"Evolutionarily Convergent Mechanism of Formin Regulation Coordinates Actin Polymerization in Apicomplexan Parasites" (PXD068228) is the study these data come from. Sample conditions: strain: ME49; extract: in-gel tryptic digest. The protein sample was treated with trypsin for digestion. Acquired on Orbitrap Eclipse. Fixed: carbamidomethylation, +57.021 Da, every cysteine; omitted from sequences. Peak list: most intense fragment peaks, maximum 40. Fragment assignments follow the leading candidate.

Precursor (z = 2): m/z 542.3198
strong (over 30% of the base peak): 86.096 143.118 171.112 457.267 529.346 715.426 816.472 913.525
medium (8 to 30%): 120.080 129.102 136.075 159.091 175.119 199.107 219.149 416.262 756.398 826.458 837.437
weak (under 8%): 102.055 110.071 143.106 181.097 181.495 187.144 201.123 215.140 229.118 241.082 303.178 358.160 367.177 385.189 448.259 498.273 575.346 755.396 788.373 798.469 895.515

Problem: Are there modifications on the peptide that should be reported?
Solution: Negative.

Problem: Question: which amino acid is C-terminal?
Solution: R, arginine.

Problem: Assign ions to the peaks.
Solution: [(175.12, "y1 +R"), (303.18, "y2 +Q"), (416.26, "y3 +L"), (529.35, "y4 +L"), (715.43, "y5 +W"), (816.47, "y6 +T"), (913.53, "y7 +P"), (457.27, "y7++"), (171.11, "b2 +GL"), (798.47, "y6-H2O"), (895.52, "y7-H2O"), (448.26, "y7-H2O++"), (143.12, "a2"), (181.10, "int(PT-H2O)"), (199.11, "int(PT)"), (367.18, "int(PTW-H2O)"), (385.19, "int(PTW)"), (498.27, "int(LPTW)"), (86.10, "Imm-L/I"), (159.09, "Imm-W")]

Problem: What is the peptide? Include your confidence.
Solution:
1) GLPTWLLQR (prob. 0.99)

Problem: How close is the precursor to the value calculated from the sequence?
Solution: Expected m/z 542.3191; deviation +1.3 ppm.